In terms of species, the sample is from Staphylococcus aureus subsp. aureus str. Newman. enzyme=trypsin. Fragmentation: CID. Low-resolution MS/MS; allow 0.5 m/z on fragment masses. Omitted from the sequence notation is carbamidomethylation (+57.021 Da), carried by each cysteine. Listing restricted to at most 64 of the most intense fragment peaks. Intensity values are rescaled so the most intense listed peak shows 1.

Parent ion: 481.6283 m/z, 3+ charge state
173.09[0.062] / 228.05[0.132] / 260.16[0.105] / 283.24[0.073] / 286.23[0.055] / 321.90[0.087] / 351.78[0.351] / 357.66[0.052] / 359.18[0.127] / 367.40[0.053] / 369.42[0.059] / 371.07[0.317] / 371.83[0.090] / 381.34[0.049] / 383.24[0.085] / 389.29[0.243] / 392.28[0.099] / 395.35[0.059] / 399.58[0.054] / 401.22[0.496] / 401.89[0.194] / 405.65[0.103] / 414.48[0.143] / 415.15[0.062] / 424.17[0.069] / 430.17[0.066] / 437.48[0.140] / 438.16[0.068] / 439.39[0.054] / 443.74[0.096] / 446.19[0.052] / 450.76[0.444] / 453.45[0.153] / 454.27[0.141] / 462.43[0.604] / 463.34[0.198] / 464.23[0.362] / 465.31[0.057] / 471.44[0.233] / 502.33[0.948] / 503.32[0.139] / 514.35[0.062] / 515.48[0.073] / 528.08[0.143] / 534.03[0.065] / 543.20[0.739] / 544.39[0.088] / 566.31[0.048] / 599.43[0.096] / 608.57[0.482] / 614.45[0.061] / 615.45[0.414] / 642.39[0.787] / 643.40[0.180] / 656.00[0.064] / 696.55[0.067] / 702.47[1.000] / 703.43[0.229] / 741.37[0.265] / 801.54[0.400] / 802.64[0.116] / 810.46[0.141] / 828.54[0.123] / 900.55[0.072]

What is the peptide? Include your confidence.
{"GGLMALVVSLIELK": 0.99}

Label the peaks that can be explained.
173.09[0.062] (none) / 228.05[0.132] (b3+) / 260.16[0.105] (y2+) / 283.24[0.073] (none) / 286.23[0.055] (none) / 321.90[0.087] (b7++) / 351.78[0.351] (y6++) / 357.66[0.052] (none) / 359.18[0.127] (b4+) / 367.40[0.053] (none) / 369.42[0.059] (none) / 371.07[0.317] (b8++) / 371.83[0.090] (none) / 381.34[0.049] (none) / 383.24[0.085] (none) / 389.29[0.243] (y3+) / 392.28[0.099] (y7-H2O++) / 395.35[0.059] (none) / 399.58[0.054] (none) / 401.22[0.496] (y7++) / 401.89[0.194] (none) / 405.65[0.103] (none) / 414.48[0.143] (none) / 415.15[0.062] (none) / 424.17[0.069] (none) / 430.17[0.066] (b5+) / 437.48[0.140] (none) / 438.16[0.068] (none) / 439.39[0.054] (none) / 443.74[0.096] (none) / 446.19[0.052] (none) / 450.76[0.444] (y8++) / 453.45[0.153] (none) / 454.27[0.141] (none) / 462.43[0.604] (b10-H2O++) / 463.34[0.198] (none) / 464.23[0.362] (none) / 465.31[0.057] (none) / 471.44[0.233] (b10++) / 502.33[0.948] (y4+) / 503.32[0.139] (y4+ iso1) / 514.35[0.062] (none) / 515.48[0.073] (none) / 528.08[0.143] (b11++) / 534.03[0.065] (none) / 543.20[0.739] (y10++ or b6+) / 544.39[0.088] (none) / 566.31[0.048] (none) / 599.43[0.096] (y11-H2O++) / 608.57[0.482] (y11++) / 614.45[0.061] (none) / 615.45[0.414] (y5+) / 642.39[0.787] (b7+) / 643.40[0.180] (b7+ iso1) / 656.00[0.064] (y12-H2O++) / 696.55[0.067] (none) / 702.47[1.000] (y6+) / 703.43[0.229] (y6+ iso1) / 741.37[0.265] (b8+) / 801.54[0.400] (y7+) / 802.64[0.116] (y7+ iso1) / 810.46[0.141] (b9-H2O+) / 828.54[0.123] (b9+) / 900.55[0.072] (y8+)